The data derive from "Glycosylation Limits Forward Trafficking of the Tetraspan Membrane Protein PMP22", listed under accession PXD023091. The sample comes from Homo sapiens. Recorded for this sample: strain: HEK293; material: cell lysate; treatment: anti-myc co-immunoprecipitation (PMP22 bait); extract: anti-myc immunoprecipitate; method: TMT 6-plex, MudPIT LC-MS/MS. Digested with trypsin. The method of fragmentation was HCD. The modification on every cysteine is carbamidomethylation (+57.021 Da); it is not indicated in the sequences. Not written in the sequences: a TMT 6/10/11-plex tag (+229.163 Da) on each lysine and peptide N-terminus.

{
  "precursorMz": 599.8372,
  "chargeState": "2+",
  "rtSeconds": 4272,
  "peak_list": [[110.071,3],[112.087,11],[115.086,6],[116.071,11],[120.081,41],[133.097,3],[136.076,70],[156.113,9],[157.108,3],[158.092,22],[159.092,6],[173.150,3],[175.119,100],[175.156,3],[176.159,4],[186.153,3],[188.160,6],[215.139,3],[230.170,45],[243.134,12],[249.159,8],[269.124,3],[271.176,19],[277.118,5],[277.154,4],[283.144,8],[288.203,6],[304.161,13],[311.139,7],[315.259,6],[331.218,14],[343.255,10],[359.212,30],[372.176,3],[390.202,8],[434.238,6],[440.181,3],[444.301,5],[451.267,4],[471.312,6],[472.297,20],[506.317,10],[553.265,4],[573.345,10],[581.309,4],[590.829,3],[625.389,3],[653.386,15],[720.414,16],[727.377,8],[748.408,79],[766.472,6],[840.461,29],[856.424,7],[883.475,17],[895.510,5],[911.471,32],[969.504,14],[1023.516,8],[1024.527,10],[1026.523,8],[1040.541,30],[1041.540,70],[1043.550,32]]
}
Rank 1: IYFLEER
Assignment confidence: moderate
Other contenders: none
Measured neutral mass: 1197.660 Da
Labelled peaks:
175.119,y1 +R
304.161,y2 +E
856.424,y6
343.255,b1 +I
506.317,b2 +Y
653.386,b3 +F
766.472,b4 +L
895.510,b5 +E
157.108,y1-H2O
158.092,y1-NH3
315.259,a1
625.389,a3
590.829,precursor-H2O++
372.176,int(LEE)
390.202,int(FLE)
553.265,int(YFLE)
112.087,R-NH3 immonium
120.081,F immonium
136.076,Y immonium
230.170,intact tag